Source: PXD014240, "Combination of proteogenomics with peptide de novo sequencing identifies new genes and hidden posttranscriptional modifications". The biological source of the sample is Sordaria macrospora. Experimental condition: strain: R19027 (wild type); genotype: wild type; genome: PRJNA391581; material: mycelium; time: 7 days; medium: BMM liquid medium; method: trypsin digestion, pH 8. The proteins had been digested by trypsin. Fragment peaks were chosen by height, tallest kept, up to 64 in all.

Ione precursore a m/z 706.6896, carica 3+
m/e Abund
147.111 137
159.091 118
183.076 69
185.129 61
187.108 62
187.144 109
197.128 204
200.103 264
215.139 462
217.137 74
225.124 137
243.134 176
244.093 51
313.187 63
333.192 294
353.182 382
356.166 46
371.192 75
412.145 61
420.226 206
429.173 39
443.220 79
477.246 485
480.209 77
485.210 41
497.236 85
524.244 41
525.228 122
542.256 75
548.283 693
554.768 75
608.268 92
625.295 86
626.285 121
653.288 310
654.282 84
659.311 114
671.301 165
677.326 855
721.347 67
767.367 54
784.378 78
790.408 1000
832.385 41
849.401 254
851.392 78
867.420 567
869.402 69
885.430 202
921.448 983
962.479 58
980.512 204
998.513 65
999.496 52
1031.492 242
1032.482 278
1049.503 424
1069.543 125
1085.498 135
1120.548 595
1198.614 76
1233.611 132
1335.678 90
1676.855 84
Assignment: ELQGNELTLAQMLEAGSWK
Confidence: 99%
Other candidates: none found
PTMs: none
Formula: C92H148N24O31S
Monoisotopic mass: 2117.0463 Da
Share of listed intensity explained: 80%
Cleavages seen: 16 of 18
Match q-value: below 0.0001
From protein: Uncharacterized protein (SMACR_03939, A0A8S9A350)
Location: 497-515
Species: Sordaria macrospora
Stretches of unproven order: E1-L2, G4-N5
Annotation: y7 (790.408), y8 (921.448), y6 (677.326), y5 (548.283), y10 (1120.548), b8-H2O (867.420), y4 (477.246), a2 (215.139), y9 (1049.503), b3-H2O (353.182), b6-H2O (653.288), y2 (333.192), y9-NH3 (1032.482), internal AQ (200.103), y9-H2O (1031.492), y3 (420.226), b9-H2O (980.512), b8 (885.430), b2 (243.134), b6 (671.301), y1 (147.111), b2-H2O (225.124), b10 (1069.543), b5-NH3 (525.228), immonium W (159.091), y6-H2O (659.311), b7 (784.378), b5 (542.256), b3 (371.192), b9 (998.513), internal LAQ (313.187), internal LA (185.129), internal NE (244.093), b5-H2O (524.244), internal QGNE (429.173)